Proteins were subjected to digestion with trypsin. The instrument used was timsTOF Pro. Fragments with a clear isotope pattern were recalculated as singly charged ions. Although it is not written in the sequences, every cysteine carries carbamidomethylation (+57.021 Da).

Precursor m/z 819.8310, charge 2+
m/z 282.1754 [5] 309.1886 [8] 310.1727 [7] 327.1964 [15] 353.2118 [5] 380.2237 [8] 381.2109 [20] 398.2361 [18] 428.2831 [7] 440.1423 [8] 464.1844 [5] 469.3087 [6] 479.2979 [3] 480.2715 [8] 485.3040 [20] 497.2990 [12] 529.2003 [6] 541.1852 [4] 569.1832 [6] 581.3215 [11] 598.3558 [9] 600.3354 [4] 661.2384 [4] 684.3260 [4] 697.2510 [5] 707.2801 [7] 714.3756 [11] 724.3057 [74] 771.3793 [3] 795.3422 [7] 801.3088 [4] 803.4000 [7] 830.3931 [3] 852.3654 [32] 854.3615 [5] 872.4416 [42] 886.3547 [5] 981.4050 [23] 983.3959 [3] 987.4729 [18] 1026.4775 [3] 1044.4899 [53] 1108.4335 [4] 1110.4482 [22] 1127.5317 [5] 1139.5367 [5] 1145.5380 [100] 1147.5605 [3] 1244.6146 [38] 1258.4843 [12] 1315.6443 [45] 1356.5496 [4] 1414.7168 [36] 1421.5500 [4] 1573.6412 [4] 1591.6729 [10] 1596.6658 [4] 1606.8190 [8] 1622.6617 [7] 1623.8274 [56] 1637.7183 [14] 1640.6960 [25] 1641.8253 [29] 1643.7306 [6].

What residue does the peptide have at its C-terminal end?
R, that is, arginine.

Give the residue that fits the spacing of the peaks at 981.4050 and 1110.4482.
For a gap of 129.0432, the match is glutamate (E), with residue mass 129.0426.

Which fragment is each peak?
707.28 [y5-NH3] | 724.31 [y5] | 795.34 [y6] | 852.37 [y7] | 981.41 [y8] | 1110.45 [y9] | 1356.55 [y11-CH4SO]

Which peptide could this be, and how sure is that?
AFYM[Oxidation]EEGAPYCER (99%)

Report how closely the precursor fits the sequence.
Taking 819.8318 as the calculated m/z, the error equals -1.0 ppm.

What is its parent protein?
PDZ and LIM domain protein 7 (Pdlim7, Q3TJD7), residues 378 to 390.

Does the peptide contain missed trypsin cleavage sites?
None present.